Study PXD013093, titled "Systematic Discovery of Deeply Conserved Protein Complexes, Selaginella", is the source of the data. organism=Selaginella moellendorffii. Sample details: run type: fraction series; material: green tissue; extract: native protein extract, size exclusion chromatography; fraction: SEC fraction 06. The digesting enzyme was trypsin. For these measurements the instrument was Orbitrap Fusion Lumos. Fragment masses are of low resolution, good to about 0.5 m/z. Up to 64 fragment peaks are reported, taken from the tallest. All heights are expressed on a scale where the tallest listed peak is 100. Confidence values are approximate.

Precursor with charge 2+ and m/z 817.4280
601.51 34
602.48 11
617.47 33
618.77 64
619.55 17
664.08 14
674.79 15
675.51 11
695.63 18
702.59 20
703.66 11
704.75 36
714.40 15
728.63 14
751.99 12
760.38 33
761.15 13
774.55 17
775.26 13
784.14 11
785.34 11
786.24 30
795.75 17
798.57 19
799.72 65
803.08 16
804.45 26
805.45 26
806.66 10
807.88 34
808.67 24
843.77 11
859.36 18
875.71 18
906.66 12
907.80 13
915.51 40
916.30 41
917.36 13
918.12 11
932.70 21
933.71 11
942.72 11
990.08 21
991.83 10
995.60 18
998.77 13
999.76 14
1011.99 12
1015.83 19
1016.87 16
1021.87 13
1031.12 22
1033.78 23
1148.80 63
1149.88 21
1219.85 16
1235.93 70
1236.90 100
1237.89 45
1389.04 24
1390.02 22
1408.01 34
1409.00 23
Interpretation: LISTADTGFFFVSTK
Certainty: 99%
Precursor error: +0.9 ppm; Bonds covered: 7 of 14; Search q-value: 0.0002; Protein match: Ribosomal protein L33 (SELMODRAFT_114005, D8SCP3)
Assignments:
601.51	b(6)
602.48	b(6) M+1
702.59	b(7)
703.66	b(7) M+1
704.75	y(13)(2+)
728.63	y(6)
875.71	y(7)
906.66	b(9)
932.70	y(8)
933.71	y(8) M+1
1033.78	y(9)
1148.80	y(10)
1149.88	y(10) M+1
1219.85	y(11)
1408.01	y(13)
1409.00	y(13) M+1